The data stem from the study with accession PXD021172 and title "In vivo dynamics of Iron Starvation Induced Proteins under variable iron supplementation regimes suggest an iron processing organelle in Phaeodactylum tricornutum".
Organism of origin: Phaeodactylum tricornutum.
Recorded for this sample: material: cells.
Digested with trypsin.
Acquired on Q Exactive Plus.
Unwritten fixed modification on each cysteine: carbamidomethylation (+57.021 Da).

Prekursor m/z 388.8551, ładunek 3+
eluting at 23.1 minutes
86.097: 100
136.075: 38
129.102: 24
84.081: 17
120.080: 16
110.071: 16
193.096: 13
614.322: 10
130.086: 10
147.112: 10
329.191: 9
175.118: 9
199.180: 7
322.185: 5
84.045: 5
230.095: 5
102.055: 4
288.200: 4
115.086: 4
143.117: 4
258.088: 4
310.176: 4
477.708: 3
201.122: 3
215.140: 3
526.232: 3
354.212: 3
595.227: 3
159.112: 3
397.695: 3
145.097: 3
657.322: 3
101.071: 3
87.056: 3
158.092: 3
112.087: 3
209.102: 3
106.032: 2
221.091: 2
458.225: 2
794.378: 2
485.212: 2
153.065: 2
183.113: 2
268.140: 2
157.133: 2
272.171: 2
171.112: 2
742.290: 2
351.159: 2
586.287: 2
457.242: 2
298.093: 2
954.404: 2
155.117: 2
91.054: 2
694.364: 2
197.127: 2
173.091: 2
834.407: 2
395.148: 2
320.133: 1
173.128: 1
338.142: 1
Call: LPCHAEFYK
Confidence: high
Chemical formula: C54H77N13O14S
Precursor mass error: +0.1 ppm
Source protein: Sulfotransferase domain-containing protein (PHATRDRAFT_44578, B7FUK0)
Protein positions: 292-300
Species: Phaeodactylum tricornutum
Matched peaks:
mz,ion
84.045,imm. E-H2O
84.081,imm. K-NH3
86.097,imm. L/I
102.055,imm. E
110.071,imm. H
120.080,imm. F
129.102,y(1)-H2O
130.086,y(1)-NH3
136.075,imm. Y
147.112,y(1)
209.102,internal-HA
230.095,internal-PC-CO
258.088,internal-PC
298.093,internal-CH
310.176,y(2)
320.133,internal-HAE-H2O
338.142,internal-HAE
351.159,y(8)(3+)
395.148,internal-PCH
397.695,y(6)(2+)
457.242,y(3)
477.708,y(7)(2+)
485.212,internal-HAEF
526.232,y(8)(2+)
586.287,y(4)
595.227,internal-PCHAE
657.322,y(5)
742.290,internal-PCHAEF
794.378,y(6)
954.404,y(7)